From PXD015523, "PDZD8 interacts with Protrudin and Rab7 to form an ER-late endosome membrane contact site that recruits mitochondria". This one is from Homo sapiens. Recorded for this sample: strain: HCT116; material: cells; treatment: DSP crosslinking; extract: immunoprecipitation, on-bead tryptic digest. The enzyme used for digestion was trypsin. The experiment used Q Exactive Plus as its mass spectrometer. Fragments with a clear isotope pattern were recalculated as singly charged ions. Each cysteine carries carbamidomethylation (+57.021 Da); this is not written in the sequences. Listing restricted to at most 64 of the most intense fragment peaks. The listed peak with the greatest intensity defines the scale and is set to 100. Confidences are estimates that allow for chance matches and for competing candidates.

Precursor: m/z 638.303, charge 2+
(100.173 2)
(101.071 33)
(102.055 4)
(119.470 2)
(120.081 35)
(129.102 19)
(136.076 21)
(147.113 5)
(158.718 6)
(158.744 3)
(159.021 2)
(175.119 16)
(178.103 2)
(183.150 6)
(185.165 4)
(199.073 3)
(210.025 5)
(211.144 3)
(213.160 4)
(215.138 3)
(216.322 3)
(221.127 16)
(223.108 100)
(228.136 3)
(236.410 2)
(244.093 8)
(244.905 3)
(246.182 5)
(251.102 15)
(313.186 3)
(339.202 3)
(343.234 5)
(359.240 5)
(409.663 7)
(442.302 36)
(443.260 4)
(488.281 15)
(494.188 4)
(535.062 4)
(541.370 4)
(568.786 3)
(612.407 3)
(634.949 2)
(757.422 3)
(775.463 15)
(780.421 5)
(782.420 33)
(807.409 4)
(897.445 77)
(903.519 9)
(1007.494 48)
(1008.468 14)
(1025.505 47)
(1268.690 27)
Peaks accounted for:
ion	m/z
imm(Q)	101.071
imm(E)	102.055
imm(F)	120.081
imm(Y)	136.076
y1+	175.119
a2+	223.108
internal QD	244.093
b2+	251.102
y3+	359.240
y4+	488.281
b4+	494.188
y6+	782.420
y7+	897.445
y8-H2O+	1007.494
y8-NH3+	1008.468
y8+	1025.505
Top candidate: SYQDFFEAIR 99%
Formula: C59H82N14O18
Explained intensity: 66%
Bond coverage: 6 of 9
Protein match: Cyclic AMP-dependent transcription factor ATF-6 alpha (ATF6, P18850)
Taxon: Homo sapiens